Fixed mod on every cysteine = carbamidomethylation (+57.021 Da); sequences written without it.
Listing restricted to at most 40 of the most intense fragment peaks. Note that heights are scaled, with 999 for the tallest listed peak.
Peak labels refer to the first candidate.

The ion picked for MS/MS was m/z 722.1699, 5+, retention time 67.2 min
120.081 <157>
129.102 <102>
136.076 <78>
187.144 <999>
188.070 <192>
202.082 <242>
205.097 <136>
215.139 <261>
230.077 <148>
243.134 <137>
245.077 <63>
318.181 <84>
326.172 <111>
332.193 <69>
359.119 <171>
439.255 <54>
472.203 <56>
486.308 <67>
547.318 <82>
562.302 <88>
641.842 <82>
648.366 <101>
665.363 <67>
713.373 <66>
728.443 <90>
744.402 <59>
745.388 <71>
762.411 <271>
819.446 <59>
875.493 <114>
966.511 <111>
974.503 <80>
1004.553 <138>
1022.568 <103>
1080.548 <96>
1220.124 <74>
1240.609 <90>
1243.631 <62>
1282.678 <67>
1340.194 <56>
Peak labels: y3 332.193, y5 547.318, y6 648.366, y7 762.411, y8 875.493, y9 1022.568, y11 1282.678, y11^2 641.842, y23^2 1340.194, y25^3 974.503, b2 215.139, y1-H2O 129.102, y7-H2O 744.402, y7-NH3 745.388, y9-H2O 1004.553, a2 187.144, int ND-CO 202.082, int ND 230.077, int EL 243.134, int DE 245.077, int NDE 359.119, int LNDE 472.203, immonium F 120.081, immonium Y 136.076
Proposed peptide: TLNDELEIIEGMKFDRGYISPYFINTSKGQK (0.90)
Modified residues: none | Cleavages seen: 10 of 30 | Organism: Homo sapiens | Residues whose order the peaks leave open: T1-L2, N3-L6, E7-I8, I9-S20, P21-Y22, S27-K28, G29-K31

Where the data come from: Organism(s): Homo sapiens. Sample conditions: clinical group: histologically normal; time: fetal; material: ovary; extract: basic reversed-phase peptide fractionation; method: basic reversed-phase fractionation, LTQ Orbitrap Elite; fraction: 01. Cleavage enzyme: trypsin. The fragmentation method was HCD.